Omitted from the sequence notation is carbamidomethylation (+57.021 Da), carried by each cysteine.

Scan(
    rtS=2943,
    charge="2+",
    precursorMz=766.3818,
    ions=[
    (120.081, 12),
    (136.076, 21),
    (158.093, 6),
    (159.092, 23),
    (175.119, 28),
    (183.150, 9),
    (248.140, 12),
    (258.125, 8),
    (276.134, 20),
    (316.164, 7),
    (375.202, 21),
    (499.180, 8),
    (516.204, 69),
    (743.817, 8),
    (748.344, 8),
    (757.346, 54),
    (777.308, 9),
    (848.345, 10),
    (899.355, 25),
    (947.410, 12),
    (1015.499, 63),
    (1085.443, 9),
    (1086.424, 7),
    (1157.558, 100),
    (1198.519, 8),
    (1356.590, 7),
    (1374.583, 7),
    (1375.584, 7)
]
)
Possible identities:
#1 QFVPIVAACPGCGR (prob. 90%)
Molecular formula: C66H106N20O18S2; Monoisotopic mass: 1530.7435 Da; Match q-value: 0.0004; Residues whose order the peaks leave open: Q1-F2, P4-I5, A8-G13
Fragment assignments: y11 1157.558, y1 175.119, b3 375.202, b2 276.134, F immonium 120.081, a2 248.140, y9 947.410, y8 848.345, y7 777.308, b2-H2O 258.125, y1-NH3 158.093
Apparently also in the isolation window: RDEDGYYWITGR, charge 2, m/z 765.86; its peaks: b4 516.204, b7 899.355, y8 1015.499, b9 1198.519, b11 1356.590

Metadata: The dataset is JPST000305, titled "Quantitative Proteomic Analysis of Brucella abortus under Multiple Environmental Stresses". Organism: Brucella abortus. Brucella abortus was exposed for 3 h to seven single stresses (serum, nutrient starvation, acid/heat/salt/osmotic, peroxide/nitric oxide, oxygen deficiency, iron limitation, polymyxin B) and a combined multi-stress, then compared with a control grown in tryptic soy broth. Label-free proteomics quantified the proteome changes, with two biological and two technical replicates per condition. The sample: strain: 104-M; material: cells. Digestion of the proteins employed trypsin. Instrument of acquisition: Q Exactive.